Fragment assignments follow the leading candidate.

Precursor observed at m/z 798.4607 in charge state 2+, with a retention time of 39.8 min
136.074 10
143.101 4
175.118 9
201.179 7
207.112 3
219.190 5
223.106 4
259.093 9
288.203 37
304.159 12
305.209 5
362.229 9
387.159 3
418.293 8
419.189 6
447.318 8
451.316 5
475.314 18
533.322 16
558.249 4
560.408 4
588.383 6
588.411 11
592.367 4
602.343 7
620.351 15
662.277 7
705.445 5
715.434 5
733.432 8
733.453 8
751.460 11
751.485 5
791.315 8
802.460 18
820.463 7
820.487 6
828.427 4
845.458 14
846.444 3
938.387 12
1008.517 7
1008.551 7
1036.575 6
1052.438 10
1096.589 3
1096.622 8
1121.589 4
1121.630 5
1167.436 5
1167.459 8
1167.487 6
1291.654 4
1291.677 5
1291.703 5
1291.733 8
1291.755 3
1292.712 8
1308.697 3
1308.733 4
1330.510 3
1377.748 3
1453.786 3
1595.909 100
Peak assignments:
immonium Y: 136.074
y1: 175.118
y2: 288.203
whole tag: 305.209
b1: 362.229
a2: 447.318
b2: 475.314
internal PPFTD: 558.249
a3: 560.408
b3: 588.411
b4-H2O: 733.453
b4: 751.460
y7-NH3: 828.427
y7: 845.458
y8: 1008.517
y9: 1121.589
b9: 1308.697
Possible identities: {"(itraq8)-GLIYPPFTDIR": "confident"}
Error: +2.7 ppm
Matched intensity: 29%
Order taken from the database: P5-D9

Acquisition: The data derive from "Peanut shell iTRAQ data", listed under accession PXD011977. The sample derives from Arachis hypogaea. The sample: run type: fraction series; material: shell; extract: high-pH reversed-phase peptide fraction; itraq channels: mixed treatment conditions. Peptides were generated by digestion with trypsin. Tandem mass spectra were obtained on TripleTOF 5600.